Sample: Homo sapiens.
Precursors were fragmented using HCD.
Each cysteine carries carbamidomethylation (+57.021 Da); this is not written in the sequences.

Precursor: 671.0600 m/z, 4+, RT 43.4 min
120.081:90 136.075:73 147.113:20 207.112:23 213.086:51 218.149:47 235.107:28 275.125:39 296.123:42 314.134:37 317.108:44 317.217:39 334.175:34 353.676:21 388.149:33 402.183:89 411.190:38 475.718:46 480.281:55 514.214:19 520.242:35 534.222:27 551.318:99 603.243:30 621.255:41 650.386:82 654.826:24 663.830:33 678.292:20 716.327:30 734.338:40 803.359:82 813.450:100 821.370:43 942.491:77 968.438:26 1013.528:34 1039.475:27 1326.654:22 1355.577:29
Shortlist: {"HHMQSISFASGGDPDTAEYVAYVAK": "near certain"}
Chemical formula: C118H173N31O39S
Calculated monoisotopic mass: 2680.2228 Da
Mass error: -4.4 ppm
Share of listed intensity explained: 97%
Bond coverage: 17 of 24
Stretches of unproven order: M3-Q4, S10-D13, P14-T16
Peak identities: 120.081 (imm F) | 136.075 (imm Y) | 147.113 (y1) | 207.112 (int(SF-CO)) | 213.086 (int(DP)) | 218.149 (y2) | 235.107 (int(SF)) | 275.125 (b2) | 296.123 (int(PDT-H2O)) | 314.134 (int(PDT)) | 317.108 (int(SGGD)) | 317.217 (y3) | 334.175 (int(YVA)) | 402.183 (b7-H2O++) | 411.190 (b7++) | 475.718 (b8-H2O++) | 480.281 (y4) | 514.214 (int(PDTAE)) | 520.242 (b9++) | 534.222 (b4) | 551.318 (y5) | 603.243 (b5-H2O) | 621.255 (b5) | 650.386 (y6) | 654.826 (y12-H2O++) | 663.830 (y12++) | 678.292 (b13++) | 716.327 (b6-H2O) | 734.338 (b6) | 803.359 (b7-H2O) | 813.450 (y7) | 821.370 (b7) | 942.491 (y8) | 968.438 (b8) | 1013.528 (y9) | 1039.475 (b9) | 1326.654 (y12) | 1355.577 (b13)